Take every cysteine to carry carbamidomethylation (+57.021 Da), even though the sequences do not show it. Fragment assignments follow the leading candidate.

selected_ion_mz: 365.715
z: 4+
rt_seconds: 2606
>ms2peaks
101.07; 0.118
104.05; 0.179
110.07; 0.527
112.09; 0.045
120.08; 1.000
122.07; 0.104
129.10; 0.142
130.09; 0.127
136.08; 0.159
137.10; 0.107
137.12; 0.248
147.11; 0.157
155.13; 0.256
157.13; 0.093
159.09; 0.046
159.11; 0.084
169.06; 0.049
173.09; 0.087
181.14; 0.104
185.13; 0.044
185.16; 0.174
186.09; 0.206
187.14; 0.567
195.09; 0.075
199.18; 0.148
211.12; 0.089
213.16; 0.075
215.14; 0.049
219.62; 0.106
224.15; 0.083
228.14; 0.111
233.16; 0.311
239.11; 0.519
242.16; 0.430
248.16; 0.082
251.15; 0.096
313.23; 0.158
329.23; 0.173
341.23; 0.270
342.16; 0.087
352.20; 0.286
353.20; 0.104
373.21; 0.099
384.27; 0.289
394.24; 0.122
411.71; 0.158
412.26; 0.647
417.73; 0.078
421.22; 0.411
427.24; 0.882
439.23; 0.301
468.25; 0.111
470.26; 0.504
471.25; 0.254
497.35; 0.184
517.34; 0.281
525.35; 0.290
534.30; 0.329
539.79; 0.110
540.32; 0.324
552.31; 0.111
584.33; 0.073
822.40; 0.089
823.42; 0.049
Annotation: y1 at 147.11; y3 at 373.21; y4 at 470.26; y7²⁺ at 411.71; y8²⁺ at 468.25; b2 at 228.14; b3 at 341.23; b4 at 412.26; b5 at 525.35; y1-H2O at 129.10; y1-NH3 at 130.09; b2-NH3 at 211.12; b11-NH3²⁺ at 584.33; a3 at 313.23; a4 at 384.27; a5 at 497.35; H immonium at 110.07; R-NH3 immonium at 112.09
Possible sequences: {"RAIALITNHPPEK": "secure"}
Intensity explained: 29% | Cleavages seen: 8 of 12 | Measured neutral mass: 1458.831 Da | Order not fixed by the main ion series: R1-A2, T7-H9, P11-E12

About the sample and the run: The biological material was derived from Homo sapiens. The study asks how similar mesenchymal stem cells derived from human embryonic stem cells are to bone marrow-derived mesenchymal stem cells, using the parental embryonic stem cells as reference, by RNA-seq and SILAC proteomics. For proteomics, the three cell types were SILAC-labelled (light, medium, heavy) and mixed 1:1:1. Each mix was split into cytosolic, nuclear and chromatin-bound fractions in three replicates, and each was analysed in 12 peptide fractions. The sample: material: cultured cells; method: SILAC triplex (light, medium, heavy), Q Exactive HCD DDA; mixed cell types: embryonic stem cells, embryonic stem cell-derived MSC, bone marrow-derived MSC; extract: cytosolic protein fraction; fraction: 12. Digestion: trypsin. Spectra were acquired by HCD fragmentation.